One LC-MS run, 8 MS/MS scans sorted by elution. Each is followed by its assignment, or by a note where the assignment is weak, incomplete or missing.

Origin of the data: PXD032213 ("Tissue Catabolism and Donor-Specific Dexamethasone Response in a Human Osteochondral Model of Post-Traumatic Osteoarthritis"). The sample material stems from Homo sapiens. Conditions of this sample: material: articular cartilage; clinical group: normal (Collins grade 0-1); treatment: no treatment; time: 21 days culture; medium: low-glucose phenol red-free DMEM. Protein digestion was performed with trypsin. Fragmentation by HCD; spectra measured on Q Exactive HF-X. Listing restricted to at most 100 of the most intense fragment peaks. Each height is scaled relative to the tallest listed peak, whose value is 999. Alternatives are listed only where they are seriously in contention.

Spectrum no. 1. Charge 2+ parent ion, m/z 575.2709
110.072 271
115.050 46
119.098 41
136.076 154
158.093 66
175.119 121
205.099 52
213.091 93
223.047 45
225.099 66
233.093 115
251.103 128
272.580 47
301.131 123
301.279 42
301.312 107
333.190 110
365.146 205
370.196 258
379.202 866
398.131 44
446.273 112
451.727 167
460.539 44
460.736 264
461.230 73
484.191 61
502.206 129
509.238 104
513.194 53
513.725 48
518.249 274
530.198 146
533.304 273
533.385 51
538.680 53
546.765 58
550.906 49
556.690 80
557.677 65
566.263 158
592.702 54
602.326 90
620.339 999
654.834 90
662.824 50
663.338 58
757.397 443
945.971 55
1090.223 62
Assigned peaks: y6 at 620.339 | y7 2+ at 379.202 | y7 at 757.397 | y9 2+ at 518.249 | y5 at 533.304 | imm H at 110.072 | y8 2+ at 460.736 | y7-H2O 2+ at 370.196 | y8-H2O 2+ at 451.727 | parent-H2O 2+ at 566.263 | imm Y at 136.076 | b5 at 530.198 | a5 at 502.206 | internal YH at 301.131 | y1 at 175.119 | y4 at 446.273 | y3 at 333.190 | y9-H2O 2+ at 509.238 | y6-H2O at 602.326 | internal HS at 225.099 | y1-NH3 at 158.093 | y10 2+ at 546.765 | b2 at 115.050
Shortlist:
- GGN[Deamidated]YHSSLGTR (98%)
PTMs: deamidation on N3
Matched intensity: 74%
Bond coverage: 9 of 10
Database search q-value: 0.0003
Protein: Sushi repeat-containing protein SRPX2 (SRPX2, O60687)
Order not fixed by the main ion series: G9-T10

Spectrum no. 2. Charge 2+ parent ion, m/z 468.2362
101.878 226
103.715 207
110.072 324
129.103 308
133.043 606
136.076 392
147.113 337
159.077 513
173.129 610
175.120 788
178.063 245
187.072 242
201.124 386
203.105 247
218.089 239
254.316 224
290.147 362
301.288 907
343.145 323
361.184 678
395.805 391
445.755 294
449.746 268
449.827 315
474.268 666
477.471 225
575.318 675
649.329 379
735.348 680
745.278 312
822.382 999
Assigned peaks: y7 at 822.382 | y1 at 175.120 | y6 at 735.348 | y3 at 361.184 | y5 at 575.318 | y4 at 474.268 | a2 at 173.129 | imm C(cam) at 133.043 | internal AN[Deamidated]-CO at 159.077 | b2 at 201.124 | y2 at 290.147 | b3-H2O at 343.145 | internal AN[Deamidated] at 187.072
Shortlist:
- ISC[Carbamidomethyl]TIAN[Deamidated]R (98%)
PTMs: carbamidomethylation on C3 and deamidation on N7
Matched intensity: 56%
Bond coverage: 7 of 7
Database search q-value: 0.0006
Protein: Fibronectin (FN1, P02751)
Order not fixed by the main ion series: none

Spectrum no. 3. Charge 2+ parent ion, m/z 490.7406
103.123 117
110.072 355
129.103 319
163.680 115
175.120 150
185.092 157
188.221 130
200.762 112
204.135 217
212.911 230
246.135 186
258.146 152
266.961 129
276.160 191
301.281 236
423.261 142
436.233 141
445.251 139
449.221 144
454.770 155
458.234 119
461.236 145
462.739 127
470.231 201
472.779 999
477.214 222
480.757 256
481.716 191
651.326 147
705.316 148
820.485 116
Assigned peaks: y1-H2O at 129.103 | y2 at 276.160 | b2 at 258.146 | b6 at 705.316 | y4 at 461.236
Shortlist:
- KEDFGQEK (30%)

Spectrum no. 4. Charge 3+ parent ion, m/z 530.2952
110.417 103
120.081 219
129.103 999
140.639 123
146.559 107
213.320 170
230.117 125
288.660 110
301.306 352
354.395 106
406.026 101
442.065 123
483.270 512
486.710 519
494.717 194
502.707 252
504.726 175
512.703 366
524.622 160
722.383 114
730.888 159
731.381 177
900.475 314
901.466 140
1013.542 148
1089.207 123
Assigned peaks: y4 at 483.270 | y8 at 900.475 | imm F at 120.081 | parent-NH3 3+ at 524.622 | y13 2+ at 730.888 | y9 at 1013.542 | y2 at 230.117 | y13-NH3 2+ at 722.383 | b5 2+ at 288.660
Shortlist:
- KTAFQISMAKPRPN (90%)
PTMs: none
Matched intensity: 31%
Bond coverage: 5 of 13
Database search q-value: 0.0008
Protein: Cartilage intermediate layer protein 1 (CILP, O75339)
Order not fixed by the main ion series: T2-Q5, S7-K10, P11-R12, P13-N14

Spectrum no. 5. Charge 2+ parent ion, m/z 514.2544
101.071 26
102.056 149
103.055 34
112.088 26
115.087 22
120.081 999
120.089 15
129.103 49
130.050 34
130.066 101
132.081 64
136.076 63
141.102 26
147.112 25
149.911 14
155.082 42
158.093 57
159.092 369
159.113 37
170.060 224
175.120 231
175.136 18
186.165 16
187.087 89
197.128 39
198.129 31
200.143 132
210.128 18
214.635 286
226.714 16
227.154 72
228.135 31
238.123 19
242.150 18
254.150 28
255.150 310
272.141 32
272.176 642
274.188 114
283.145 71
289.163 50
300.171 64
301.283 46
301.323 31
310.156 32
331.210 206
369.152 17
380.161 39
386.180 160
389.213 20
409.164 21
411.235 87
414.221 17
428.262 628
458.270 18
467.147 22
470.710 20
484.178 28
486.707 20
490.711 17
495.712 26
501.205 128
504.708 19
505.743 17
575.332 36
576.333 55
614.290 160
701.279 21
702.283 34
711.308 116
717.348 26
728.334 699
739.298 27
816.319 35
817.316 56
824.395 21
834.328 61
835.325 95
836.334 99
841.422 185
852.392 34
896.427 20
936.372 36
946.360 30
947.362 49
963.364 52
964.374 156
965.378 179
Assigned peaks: y6 at 728.334 | a2 at 272.176 | imm W at 159.092 | y1 at 175.120 | y7 at 841.422 | y5 at 614.290 | y3 at 386.180 | y4 at 501.205 | y6-NH3 at 711.308 | b2 at 300.171 | y1-NH3 at 158.093 | y2 at 289.163 | y4-NH3 at 484.178 | imm R-NH3 at 112.088 | y7-NH3 at 824.395 | y3-NH3 at 369.152 | b3 at 414.221 | parent-NH3 2+ at 505.743
Shortlist:
- WINLDN[Ammonia-loss]NR (70%)

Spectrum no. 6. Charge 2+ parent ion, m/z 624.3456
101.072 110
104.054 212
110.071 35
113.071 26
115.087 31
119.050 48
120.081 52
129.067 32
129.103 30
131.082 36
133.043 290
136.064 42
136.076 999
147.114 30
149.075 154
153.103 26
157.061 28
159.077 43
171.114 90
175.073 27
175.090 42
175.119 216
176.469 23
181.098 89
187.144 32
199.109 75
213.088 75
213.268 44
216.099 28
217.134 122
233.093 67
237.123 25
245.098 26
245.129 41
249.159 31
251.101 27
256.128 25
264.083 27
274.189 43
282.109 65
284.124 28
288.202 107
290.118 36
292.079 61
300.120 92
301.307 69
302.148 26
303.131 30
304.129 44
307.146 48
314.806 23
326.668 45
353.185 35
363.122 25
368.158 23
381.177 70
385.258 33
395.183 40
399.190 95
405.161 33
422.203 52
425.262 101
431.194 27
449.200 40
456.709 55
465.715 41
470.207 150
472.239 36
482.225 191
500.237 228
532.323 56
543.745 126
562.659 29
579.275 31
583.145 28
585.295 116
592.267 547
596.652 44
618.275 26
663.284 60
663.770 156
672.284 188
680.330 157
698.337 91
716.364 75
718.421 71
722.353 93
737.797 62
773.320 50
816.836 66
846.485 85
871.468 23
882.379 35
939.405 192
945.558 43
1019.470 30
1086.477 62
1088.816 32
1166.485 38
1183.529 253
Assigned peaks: y1 at 175.119 | imm Q at 101.072 | y2 at 288.202 | b7-H2O at 698.337 | y7 at 846.485 | b7 at 716.364 | y6 at 718.421 | y4 at 532.323 | imm F at 120.081 | y8 at 945.558 | y3 at 385.258 | b3 at 303.131 | b2-H2O at 157.061 | b2 at 175.073
Shortlist:
- SSQVQSVFPLR (85%)
PTMs: none
Matched intensity: 12%
Bond coverage: 8 of 10
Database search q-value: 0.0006
Protein: Matrilin-4 (MATN4, O95460)
Order not fixed by the main ion series: S6-V7

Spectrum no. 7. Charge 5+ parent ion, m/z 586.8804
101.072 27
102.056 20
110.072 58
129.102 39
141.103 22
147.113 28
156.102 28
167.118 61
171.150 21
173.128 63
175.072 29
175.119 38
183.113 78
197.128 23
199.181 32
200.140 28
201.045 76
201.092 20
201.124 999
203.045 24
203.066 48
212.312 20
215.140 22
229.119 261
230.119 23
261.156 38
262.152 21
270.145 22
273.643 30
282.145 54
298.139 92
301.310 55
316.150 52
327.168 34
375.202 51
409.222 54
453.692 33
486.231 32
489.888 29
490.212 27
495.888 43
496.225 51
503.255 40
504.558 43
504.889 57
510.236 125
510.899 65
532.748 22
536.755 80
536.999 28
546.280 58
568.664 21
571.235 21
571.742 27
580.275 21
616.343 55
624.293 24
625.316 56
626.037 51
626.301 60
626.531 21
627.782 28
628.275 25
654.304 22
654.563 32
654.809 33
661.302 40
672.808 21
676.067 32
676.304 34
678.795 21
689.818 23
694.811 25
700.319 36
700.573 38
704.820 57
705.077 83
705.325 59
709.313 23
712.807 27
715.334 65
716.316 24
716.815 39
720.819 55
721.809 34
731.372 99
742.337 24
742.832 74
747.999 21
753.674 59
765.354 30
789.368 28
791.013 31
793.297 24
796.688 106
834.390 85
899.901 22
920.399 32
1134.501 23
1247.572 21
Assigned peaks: a2 at 201.124 | b2 at 229.119 | y8 2+ at 510.236 | y19 3+ at 796.688 | b3-H2O at 298.139 | y20 3+ at 834.390 | y17 3+ at 715.334 | y18 3+ at 753.674 | y4 at 546.280 | imm H at 110.072 | y3 at 409.222 | b3 at 316.150 | internal DS at 203.066 | y5 at 661.302 | y1 at 175.119 | y7 at 920.399 | y4 2+ at 273.643 | internal DS-CO at 175.072 | y6 at 789.368 | imm Q at 101.072 | y10 2+ at 624.293 | y9 at 1134.501 | y11 2+ at 689.818 | y10 at 1247.572 | y2 at 262.152 | imm E at 102.056
Shortlist:
- IDSLLEN[Deamidated]DRQQTHMLDVMQDHFSR isolated at M+1 (65%)
- IDSLLENDRQ[Deamidated]QTHMLDVMQDHFSR isolated at M+1 (20%)
Protein: Clusterin (CLU, P10909)

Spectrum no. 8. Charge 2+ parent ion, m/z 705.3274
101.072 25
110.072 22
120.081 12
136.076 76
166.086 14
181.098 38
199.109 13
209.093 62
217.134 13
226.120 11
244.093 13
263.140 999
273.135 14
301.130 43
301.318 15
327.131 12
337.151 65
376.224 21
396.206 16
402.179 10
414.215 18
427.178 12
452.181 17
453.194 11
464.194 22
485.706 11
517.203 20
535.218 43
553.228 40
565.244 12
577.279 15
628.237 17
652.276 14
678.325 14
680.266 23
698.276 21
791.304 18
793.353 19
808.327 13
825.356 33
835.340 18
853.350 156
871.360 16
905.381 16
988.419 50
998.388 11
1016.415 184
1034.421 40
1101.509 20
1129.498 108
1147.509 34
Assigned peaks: y2 at 263.140 | b8-H2O at 1016.415 | b7-H2O at 853.350 | b9-H2O at 1129.498 | imm Y at 136.076 | b3-H2O at 337.151 | b2-H2O at 209.093 | internal YH at 301.130 | b8 at 1034.421 | b5-H2O at 553.228 | b9 at 1147.509 | imm Q at 101.072 | internal YHY at 464.194 | imm H at 110.072 | y3 at 376.224 | internal DTYH at 517.203 | internal HYL at 414.215 | b4-H2O at 452.181 | b7 at 871.360 | internal YHYL at 577.279 | y1 at 166.086 | internal YH-CO at 273.135 | a2 at 199.109 | internal QD at 244.093 | internal TYHY at 565.244 | b7-H2O 2+ at 427.178 | imm F at 120.081 | internal PQ at 226.120 | internal TYH at 402.179
Shortlist:
- EPQDTYHYLPF (75%)